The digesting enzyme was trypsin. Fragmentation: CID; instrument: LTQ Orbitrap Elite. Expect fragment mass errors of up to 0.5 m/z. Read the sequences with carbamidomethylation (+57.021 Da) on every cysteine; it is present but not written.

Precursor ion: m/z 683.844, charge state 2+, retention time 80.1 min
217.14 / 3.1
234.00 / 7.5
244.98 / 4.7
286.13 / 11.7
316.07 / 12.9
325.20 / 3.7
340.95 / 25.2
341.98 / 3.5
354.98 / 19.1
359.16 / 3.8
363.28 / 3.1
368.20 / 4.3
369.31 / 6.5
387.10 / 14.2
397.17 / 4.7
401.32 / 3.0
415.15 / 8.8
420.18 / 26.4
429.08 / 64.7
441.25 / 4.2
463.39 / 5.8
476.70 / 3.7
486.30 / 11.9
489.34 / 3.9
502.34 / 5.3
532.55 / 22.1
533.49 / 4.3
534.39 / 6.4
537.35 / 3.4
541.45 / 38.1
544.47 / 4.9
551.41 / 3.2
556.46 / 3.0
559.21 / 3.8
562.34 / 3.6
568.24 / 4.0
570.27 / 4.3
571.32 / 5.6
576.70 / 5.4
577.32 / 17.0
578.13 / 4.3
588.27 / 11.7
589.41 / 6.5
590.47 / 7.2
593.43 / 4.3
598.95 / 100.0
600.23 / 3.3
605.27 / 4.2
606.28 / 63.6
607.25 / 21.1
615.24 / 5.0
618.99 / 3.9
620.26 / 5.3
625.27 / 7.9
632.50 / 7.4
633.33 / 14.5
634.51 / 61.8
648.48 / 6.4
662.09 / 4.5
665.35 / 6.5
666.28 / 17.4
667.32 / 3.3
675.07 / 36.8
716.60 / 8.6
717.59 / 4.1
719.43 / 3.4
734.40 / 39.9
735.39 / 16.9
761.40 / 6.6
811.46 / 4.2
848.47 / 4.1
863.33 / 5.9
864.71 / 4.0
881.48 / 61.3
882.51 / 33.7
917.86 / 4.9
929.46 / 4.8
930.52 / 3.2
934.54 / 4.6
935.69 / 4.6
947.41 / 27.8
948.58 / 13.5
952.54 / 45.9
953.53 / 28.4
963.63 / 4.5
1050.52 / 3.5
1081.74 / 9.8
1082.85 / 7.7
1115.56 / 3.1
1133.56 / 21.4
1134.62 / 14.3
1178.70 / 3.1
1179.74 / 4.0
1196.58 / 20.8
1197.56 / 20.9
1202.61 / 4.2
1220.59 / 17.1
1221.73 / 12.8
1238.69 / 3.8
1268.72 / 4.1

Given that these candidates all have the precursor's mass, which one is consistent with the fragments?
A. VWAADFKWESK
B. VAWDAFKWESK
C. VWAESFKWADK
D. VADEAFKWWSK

It's D: VADEAFKWWSK. Count the b and y ions that match: 9 for A, 8 for B, 9 for C and 22 for D.

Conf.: 0.99
Fragment ions:
* 420.18 = y3 +WSK
* 606.28 = y4 +W
* 734.40 = y5 +K
* 881.48 = y6 +F
* 441.25 = y6^2
* 952.54 = y7 +A
* 1081.74 = y8 +E
* 541.45 = y8^2
* 1196.58 = y9 +D
* 598.95 = y9^2
* 634.51 = y10^2 +A
* 286.13 = b3 +VAD
* 415.15 = b4 +E
* 486.30 = b5 +A
* 633.33 = b6 +F
* 761.40 = b7 +K
* 947.41 = b8 +W
* 1133.56 = b9 +W
* 1220.59 = b10 +S
* 217.14 = y2-NH3
* 588.27 = y4-H2O
* 934.54 = y7-H2O
* 397.17 = b4-H2O
* 615.24 = b6-H2O
* 929.46 = b8-H2O
* 1115.56 = b9-H2O
* 1202.61 = b10-H2O
* 387.10 = a4
* 605.27 = a6
* 675.07 = precursor-H2O^2
* 607.25 = y4 13C
* 735.39 = y5 13C
* 882.51 = y6 13C
* 948.58 = b8 13C
* 953.53 = y7 13C
* 1082.85 = y8 13C
* 1134.62 = b9 13C
* 1221.73 = b10 13C